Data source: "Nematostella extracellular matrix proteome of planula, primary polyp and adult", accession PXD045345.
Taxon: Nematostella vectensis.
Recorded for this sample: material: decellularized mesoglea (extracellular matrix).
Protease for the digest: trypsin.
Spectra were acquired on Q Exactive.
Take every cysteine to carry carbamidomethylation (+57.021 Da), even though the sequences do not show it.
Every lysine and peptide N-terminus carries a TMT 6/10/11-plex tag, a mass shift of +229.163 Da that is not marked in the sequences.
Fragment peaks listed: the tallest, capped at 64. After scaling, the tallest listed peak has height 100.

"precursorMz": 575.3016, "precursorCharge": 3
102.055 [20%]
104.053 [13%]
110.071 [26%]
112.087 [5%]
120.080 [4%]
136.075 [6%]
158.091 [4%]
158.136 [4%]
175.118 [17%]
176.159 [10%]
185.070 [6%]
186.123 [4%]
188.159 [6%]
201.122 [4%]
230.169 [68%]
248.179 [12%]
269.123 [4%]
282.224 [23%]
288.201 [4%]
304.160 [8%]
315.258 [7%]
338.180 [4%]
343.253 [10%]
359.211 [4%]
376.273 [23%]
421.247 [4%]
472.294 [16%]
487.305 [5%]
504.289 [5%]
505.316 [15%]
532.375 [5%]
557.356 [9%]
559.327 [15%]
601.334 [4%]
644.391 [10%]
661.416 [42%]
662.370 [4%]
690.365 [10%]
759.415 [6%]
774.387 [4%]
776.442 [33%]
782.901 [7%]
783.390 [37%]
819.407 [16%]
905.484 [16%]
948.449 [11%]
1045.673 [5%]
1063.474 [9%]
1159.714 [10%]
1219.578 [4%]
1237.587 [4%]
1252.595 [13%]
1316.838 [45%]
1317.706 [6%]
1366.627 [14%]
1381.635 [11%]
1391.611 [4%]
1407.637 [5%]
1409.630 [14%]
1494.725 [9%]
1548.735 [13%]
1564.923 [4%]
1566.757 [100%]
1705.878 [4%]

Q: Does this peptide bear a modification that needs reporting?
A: No reportable modification.

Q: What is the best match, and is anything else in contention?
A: LESMEEDREK (prob. 0.99)

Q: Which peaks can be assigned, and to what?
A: 102.055: imm E; 104.053: imm M; 112.087: imm R-17; 230.169: intact tag; 315.258: a1; 343.253: b1; 376.273: y1; 472.294: b2; 487.305: y2-18; 505.316: y2; 559.327: b3; 644.391: y3-17; 661.416: y3; 662.370: a4; 690.365: b4; 759.415: y4-17; 776.442: y4; 819.407: b5; 905.484: y5; 948.449: b6; 1063.474: b7; 1219.578: b8; 1252.595: y8; 1381.635: y9